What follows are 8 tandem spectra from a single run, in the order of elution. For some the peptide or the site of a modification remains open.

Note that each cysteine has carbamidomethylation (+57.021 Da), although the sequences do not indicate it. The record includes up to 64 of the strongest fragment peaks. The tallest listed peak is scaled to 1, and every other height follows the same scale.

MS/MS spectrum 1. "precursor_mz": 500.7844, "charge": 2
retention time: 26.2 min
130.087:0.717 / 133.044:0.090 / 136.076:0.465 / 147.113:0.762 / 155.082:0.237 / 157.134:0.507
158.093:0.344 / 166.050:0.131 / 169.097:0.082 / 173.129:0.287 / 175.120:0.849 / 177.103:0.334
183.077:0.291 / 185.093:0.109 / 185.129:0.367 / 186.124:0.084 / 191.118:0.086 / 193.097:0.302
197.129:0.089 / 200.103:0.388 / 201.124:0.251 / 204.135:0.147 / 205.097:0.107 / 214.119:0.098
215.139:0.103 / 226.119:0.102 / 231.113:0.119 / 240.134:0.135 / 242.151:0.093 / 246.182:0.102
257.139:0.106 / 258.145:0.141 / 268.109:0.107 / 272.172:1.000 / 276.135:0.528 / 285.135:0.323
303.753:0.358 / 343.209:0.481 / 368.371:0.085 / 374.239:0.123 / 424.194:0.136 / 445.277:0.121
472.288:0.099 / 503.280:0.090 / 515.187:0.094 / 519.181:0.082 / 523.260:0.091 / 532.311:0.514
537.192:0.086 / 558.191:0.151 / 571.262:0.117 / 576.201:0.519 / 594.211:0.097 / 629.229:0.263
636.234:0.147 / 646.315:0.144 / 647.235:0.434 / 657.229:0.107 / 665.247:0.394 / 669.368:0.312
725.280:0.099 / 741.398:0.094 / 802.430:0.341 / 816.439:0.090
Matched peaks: 130.087: y1-NH3+, 147.113: y1+, 157.134: a2+, 185.129: b2+, 246.182: y2+, 258.145: y5-NH3++, 374.239: y3+, 424.194: internal HSAQ, 445.277: y4+, 532.311: y5+, 669.368: y6+, 816.439: y7+
Candidates, best first:
#1 ALFHSAQVK [very high]

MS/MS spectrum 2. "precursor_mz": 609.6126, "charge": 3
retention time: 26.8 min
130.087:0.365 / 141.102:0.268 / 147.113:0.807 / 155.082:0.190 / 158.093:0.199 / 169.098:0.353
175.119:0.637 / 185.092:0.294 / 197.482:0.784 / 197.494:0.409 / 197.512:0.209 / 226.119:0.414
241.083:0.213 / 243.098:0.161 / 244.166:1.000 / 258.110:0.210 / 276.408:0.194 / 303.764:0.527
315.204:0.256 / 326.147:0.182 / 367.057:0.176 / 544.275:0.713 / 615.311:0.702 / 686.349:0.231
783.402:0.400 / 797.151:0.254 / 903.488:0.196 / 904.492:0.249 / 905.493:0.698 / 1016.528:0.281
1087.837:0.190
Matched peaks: 130.087: y1-NH3+, 147.113: y1+, 226.119: internal GPA, 244.166: y2+, 315.204: y3+, 544.275: y6+, 615.311: y7+, 686.349: y8+, 783.402: y9+
Candidates, best first:
#1 DGEQEQAAASGPAAGGDAPK [high]

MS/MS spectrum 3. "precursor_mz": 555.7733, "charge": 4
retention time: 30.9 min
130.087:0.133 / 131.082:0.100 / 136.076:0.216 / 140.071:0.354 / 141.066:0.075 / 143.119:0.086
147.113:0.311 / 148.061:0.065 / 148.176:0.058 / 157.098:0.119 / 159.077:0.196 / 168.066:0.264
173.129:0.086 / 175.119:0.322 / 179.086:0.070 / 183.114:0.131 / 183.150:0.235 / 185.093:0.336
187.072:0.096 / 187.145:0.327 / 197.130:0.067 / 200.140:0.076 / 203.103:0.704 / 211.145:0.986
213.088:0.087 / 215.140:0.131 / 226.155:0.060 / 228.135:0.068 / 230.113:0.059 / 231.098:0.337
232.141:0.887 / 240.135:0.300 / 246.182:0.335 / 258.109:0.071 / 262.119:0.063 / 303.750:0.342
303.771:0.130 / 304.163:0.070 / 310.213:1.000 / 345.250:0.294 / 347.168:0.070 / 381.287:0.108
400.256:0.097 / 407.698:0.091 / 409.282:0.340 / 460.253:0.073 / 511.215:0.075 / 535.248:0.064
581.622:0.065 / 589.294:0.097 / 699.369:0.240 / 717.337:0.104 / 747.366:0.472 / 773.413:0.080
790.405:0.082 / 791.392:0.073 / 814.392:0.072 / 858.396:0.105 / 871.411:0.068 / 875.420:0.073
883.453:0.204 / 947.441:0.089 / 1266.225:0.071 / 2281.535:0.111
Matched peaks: 175.119: y1+, 203.103: a2+, 213.088: b2-H2O+, 231.098: b2+, 232.141: y2+, 258.109: internal ADA, 347.168: y3+, 460.253: y4+, 589.294: y5+, 747.366: y7+, 858.396: y8-NH3+, 875.420: y8+
Candidates, best first:
#1 TEADAEKTLEEKQGTEIDGR [high]

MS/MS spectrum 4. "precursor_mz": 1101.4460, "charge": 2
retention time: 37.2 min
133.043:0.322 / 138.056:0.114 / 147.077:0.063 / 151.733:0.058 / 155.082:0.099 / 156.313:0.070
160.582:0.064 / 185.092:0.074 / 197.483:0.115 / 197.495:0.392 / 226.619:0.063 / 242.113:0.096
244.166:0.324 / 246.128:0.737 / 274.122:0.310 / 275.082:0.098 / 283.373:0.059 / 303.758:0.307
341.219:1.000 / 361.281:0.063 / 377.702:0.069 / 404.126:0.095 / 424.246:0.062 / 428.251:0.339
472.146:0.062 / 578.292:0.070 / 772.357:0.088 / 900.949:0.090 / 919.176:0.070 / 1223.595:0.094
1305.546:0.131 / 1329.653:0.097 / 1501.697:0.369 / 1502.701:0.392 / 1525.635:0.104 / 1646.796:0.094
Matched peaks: 133.043: a1+, 185.092: internal SP, 244.166: y2+, 246.128: a2+, 274.122: b2+, 275.082: internal CN, 341.219: y3+, 404.126: internal CNE, 428.251: y4+
Candidates, best first:
#1 CICNEGYTGEDCSEVSPPK [high]

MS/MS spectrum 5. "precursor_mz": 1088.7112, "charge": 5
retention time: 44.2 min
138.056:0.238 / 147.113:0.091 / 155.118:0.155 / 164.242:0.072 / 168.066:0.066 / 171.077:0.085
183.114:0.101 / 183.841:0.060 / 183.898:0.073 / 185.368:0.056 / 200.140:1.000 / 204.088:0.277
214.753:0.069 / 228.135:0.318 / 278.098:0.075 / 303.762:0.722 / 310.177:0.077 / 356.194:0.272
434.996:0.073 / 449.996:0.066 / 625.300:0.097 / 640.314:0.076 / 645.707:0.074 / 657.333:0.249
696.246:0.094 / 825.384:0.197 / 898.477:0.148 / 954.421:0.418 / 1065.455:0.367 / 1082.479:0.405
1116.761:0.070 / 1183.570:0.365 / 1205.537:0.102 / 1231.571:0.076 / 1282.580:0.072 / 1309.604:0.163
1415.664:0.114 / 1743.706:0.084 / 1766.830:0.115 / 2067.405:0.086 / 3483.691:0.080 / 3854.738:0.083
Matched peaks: none made
Candidates, best first: unassigned

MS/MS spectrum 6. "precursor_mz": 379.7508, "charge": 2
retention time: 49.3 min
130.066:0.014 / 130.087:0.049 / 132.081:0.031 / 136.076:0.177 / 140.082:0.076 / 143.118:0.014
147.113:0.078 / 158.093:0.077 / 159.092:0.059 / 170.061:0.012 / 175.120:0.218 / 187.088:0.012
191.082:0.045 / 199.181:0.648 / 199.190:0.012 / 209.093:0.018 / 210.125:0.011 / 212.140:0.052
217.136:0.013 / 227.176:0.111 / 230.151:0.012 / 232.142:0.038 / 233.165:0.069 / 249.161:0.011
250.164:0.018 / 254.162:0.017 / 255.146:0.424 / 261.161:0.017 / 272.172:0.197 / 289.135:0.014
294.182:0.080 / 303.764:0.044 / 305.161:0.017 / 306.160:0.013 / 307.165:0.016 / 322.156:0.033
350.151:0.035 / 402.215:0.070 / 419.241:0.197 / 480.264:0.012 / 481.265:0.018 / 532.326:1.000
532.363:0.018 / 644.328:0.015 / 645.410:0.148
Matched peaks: none made
Candidates, best first: unassigned

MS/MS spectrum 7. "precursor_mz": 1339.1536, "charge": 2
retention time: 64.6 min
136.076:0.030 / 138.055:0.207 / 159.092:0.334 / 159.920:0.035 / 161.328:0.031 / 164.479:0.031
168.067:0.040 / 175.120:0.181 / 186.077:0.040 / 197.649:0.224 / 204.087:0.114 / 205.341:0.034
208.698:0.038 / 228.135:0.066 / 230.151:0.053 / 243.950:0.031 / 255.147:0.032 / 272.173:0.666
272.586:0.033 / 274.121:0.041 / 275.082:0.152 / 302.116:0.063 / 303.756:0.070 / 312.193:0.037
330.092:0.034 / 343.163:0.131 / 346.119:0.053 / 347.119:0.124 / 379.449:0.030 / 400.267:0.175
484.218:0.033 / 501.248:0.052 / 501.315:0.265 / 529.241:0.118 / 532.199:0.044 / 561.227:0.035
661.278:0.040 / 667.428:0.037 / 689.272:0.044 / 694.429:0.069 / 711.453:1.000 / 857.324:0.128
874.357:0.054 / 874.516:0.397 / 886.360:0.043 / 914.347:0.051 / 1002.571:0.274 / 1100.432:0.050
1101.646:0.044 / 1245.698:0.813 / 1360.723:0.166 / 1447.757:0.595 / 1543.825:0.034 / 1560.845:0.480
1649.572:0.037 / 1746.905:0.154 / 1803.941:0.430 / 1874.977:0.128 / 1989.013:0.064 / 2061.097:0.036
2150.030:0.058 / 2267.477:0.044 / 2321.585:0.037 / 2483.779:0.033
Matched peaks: 136.076: immonium Y, 159.092: immonium W, 175.120: y1+, 228.135: b3+, 230.151: internal TK, 255.147: y2-NH3+, 272.173: y2+, 274.121: internal DW-CO, 275.082: internal CN, 302.116: internal DW, 312.193: internal PIT, 343.163: b4+, 346.119: internal CNA, 347.119: internal WC, 400.267: y3+, 501.248: a5+, 501.315: y4+, 529.241: b5+, 532.199: internal WCNA, 661.278: a6+, 689.272: b6+, 694.429: y6-NH3+, 711.453: y6+, 857.324: b8-NH3+, 874.357: b8+, 874.516: y7+, 914.347: b9-NH3+, 1002.571: y8+, 1100.432: b10-NH3+, 1101.646: y9+, 1245.698: y11+, 1360.723: y12+, 1447.757: y13+, 1543.825: y14-NH3+, 1560.845: y14+, 1803.941: y16+, 1874.977: y17+, 1989.013: y18+
Candidates, best first:
#1 GGLDWCNAGWLSDGSVQYPITKPR [very high]

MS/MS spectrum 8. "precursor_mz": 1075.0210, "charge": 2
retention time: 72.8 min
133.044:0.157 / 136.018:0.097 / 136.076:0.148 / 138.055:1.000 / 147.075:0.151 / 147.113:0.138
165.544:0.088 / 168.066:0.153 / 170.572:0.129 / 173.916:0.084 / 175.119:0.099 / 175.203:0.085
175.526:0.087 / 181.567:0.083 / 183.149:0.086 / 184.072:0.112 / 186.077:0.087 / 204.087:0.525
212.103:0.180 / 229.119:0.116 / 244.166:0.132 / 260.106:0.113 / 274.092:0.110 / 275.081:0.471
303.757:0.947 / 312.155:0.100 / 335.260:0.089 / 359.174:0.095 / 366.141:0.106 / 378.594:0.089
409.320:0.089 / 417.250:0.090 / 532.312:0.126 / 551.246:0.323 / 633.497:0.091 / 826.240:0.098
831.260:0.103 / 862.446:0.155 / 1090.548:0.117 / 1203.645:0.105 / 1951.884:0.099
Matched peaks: 133.044: a1+, 147.113: y1+, 275.081: b2+, 532.312: y5+, 862.446: y8+, 1090.548: y10+, 1203.645: y11+
Candidates, best first:
#1 CNLDGSGLEIIDAMQSQLGK [high]

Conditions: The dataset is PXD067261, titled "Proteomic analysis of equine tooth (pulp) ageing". The sample analysed here came from Equus caballus. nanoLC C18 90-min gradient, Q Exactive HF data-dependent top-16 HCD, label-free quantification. Experimental condition: material: dental pulp of cheek tooth; extract: guanidine hydrochloride extract. The digestion used trypsin. Note that the instrument was Q Exactive HF.